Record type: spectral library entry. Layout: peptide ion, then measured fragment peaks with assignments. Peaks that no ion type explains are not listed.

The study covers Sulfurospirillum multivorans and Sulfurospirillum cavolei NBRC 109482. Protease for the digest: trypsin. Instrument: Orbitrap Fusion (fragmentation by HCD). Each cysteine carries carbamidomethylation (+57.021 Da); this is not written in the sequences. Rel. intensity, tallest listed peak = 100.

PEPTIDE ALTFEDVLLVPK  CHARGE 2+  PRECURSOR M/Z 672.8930
[129.102, 12] = y1-H2O; [147.113, 12] = y1; [157.134, 67] = a2; [185.129, 47] = b2; [221.128, 45] = internal-TF-CO;
[226.155, 12] = y2-H2O; [244.166, 100] = y2; [249.123, 19] = internal-TF; [268.166, 17] = b3-H2O; [286.176, 20] = b3;
[328.187, 7] = internal-DVL; [343.234, 26] = y3; [415.234, 11] = b4-H2O; [441.271, 13] = internal-DVLL; [456.318, 9] = y4;
[569.403, 10] = y5; [668.472, 8] = y6; [758.373, 6] = b7-H2O; [783.499, 21] = y7; [871.457, 8] = b8-H2O;
[912.541, 41] = y8; [1059.609, 23] = y9; [1160.657, 22] = y10
Confidence: high

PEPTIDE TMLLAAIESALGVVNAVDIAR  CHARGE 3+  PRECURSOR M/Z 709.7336
[129.102, 37] = internal-GV-CO; [157.097, 28] = internal-GV; [175.119, 19] = y1; [185.128, 8] = internal-LA; [205.101, 42] = a2;
[214.119, 10] = internal-VN; [227.175, 9] = internal-LL; [233.095, 62] = b2; [256.166, 8] = internal-LAA; [346.179, 42] = b3;
[359.240, 28] = y3; [474.267, 28] = y4; [512.290, 9] = b5-H2O; [530.300, 10] = b5; [573.336, 40] = y5;
[583.327, 11] = b6-H2O; [601.338, 26] = b6; [644.373, 44] = y6; [714.423, 19] = b7; [741.389, 12] = y7-NH3;
[758.416, 99] = y7; [840.457, 12] = y8-NH3; [857.485, 92] = y8; [912.488, 11] = b9-H2O; [956.554, 21] = y9;
[983.525, 9] = b10-H2O; [1013.575, 100] = y10; [1126.660, 27] = y11
Confidence: high

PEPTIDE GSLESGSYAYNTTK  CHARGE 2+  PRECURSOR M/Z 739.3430
[129.102, 5] = y1-H2O; [136.076, 7] = Imm-Y; [145.061, 6] = b2; [147.113, 6] = y1; [173.129, 8] = internal-SL-CO;
[201.123, 7] = internal-SL; [215.139, 14] = internal-LE-CO; [230.150, 6] = a3; [240.134, 78] = b3-H2O; [243.134, 32] = internal-LE;
[248.161, 12] = y2; [256.093, 6] = internal-ESG-H2O; [258.145, 19] = b3; [274.103, 5] = internal-ESG; [330.166, 10] = internal-SLE;
[349.208, 15] = y3; [359.193, 10] = a4; [369.177, 7] = b4-H2O; [379.161, 5] = internal-YNT; [387.188, 11] = b4;
[446.225, 8] = y4-NH3; [456.209, 6] = b5-H2O; [463.252, 32] = y4; [626.315, 35] = y5; [697.353, 40] = y6;
[860.416, 31] = y7; [947.448, 25] = y8; [986.460, 5] = y9-H2O; [1004.470, 59] = y9; [1073.491, 11] = y10-H2O;
[1091.501, 100] = y10; [1202.534, 13] = y11-H2O; [1220.545, 34] = y11
Confidence: high

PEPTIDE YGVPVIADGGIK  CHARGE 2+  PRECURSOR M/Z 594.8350
[129.102, 6] = y1-H2O; [130.086, 2] = y1-NH3; [136.076, 13] = Imm-Y; [147.113, 5] = y1; [169.134, 32] = internal-VP-CO;
[185.165, 1] = internal-VI-CO; [193.097, 5] = a2; [197.129, 27] = internal-VP; [213.160, 1] = internal-VI; [221.092, 48] = b2;
[260.197, 1] = y2; [292.166, 1] = a3; [310.213, 6] = internal-PVI; [317.219, 1] = y3; [320.161, 6] = b3;
[374.240, 16] = y4; [381.250, 2] = internal-PVIA; [417.214, 2] = b4; [435.259, 49] = y9²⁺; [484.793, 1] = y10²⁺;
[489.267, 8] = y5; [496.277, 4] = internal-PVIAD; [560.305, 22] = y6; [673.389, 61] = y7; [772.458, 21] = y8;
[851.500, 3] = y9-H2O; [869.511, 100] = y9; [968.579, 1] = y10; [1025.601, 4] = y11
Confidence: high

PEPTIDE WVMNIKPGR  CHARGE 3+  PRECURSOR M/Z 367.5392
[159.092, 51] = Imm-W; [165.101, 4] = y3²⁺; [175.119, 23] = y1; [203.122, 19] = internal-VM-CO; [231.117, 7] = internal-VM;
[232.141, 5] = y2; [246.091, 17] = internal-MN; [258.161, 11] = a2; [286.155, 3] = b2; [312.167, 14] = y3-NH3;
[329.194, 100] = y3; [334.198, 4] = y6-NH3²⁺; [342.712, 10] = y6²⁺; [345.160, 9] = internal-VMN; [408.232, 13] = y7²⁺;
[417.196, 3] = b3; [457.289, 36] = y4; [457.767, 4] = y8²⁺; [514.213, 5] = b4-NH3; [570.374, 19] = y5;
[667.391, 8] = y6-NH3; [684.417, 31] = y6; [815.458, 5] = y7
Confidence: high

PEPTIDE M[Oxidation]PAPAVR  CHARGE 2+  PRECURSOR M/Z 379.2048
[141.102, 11] = internal-PA-CO; [158.092, 7] = y1-NH3; [169.097, 11] = internal-PA; [175.119, 35] = y1; [181.097, 17] = b2-CH4SO;
[221.642, 6] = y4²⁺; [245.095, 17] = b2; [252.134, 25] = b3-CH4SO; [257.160, 4] = y5²⁺; [268.165, 4] = internal-PAV;
[316.132, 11] = b3; [347.205, 70] = precursor-CH4SO²⁺; [420.224, 4] = b5-CH4SO; [425.251, 11] = y4-NH3; [442.277, 100] = y4;
[496.290, 4] = y5-NH3; [513.314, 27] = y5; [519.293, 8] = b6-CH4SO; [610.367, 46] = y6
Confidence: high